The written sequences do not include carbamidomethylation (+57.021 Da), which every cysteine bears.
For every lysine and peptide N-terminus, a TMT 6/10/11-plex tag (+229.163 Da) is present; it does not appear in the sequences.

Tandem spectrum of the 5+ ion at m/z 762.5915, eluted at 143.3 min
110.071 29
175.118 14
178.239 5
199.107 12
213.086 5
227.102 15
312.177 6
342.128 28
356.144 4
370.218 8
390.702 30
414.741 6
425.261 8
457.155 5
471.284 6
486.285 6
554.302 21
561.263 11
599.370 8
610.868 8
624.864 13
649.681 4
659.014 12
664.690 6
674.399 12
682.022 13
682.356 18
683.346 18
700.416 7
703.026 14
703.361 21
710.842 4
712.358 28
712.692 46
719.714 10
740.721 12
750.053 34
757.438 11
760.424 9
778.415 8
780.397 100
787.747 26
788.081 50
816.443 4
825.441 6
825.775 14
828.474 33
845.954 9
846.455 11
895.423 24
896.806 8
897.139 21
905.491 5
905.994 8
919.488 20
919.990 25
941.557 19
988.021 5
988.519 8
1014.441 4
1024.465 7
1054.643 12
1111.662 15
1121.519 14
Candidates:
1) AQGLTGAILGHVGDGNFHCLLLVDPEDPEELHR [very strong]
Modifications: only the fixed ones | Elemental formula: C164[13C]4H263N46[15N]O52S | Theoretical neutral mass: 3807.9205 Da | Precursor mass error: +0.1 ppm | Share of listed intensity explained: 83% | Cleavages seen: 27 of 32 | Precursor neutral mass: 3807.921 Da | Order not shown by the fragments: A1-G3, G13-D14, G15-N16, V23-D24
Annotation:
110.071 → immonium H
175.118 → y1
199.107 → PE-CO internal
213.086 → DP internal
227.102 → PE internal
312.177 → y2
342.128 → DPE internal
356.144 → PEE internal
390.702 → y6^2
425.261 → y3
457.155 → DPED internal
486.285 → b3
554.302 → y4
561.263 → y9^2
599.370 → b4
624.864 → b11^2
659.014 → b18^3
674.399 → b12^2
683.346 → y5
700.416 → b5
712.358 → b19^3
712.692 → b19^3 13C
750.053 → b20^3
757.438 → b6
760.424 → b14^2
780.397 → y6
787.747 → b21^3
788.081 → b21^3 13C
825.441 → b22^3
825.775 → b22^3 13C
828.474 → b7
845.954 → b16^2
846.455 → b16^2 13C
895.423 → y7
896.806 → b24^3
897.139 → b24^3 13C
919.488 → b17^2
919.990 → b17^2 13C
941.557 → b8
988.021 → b18^2
988.519 → b18^2 13C
1024.465 → y8
1054.643 → b9
1111.662 → b10
1121.519 → y9

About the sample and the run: Material from Felis catus was analysed. Conditions of this sample: material: kidney cortex. For digestion, trypsin was used. MS used: Orbitrap Fusion Lumos.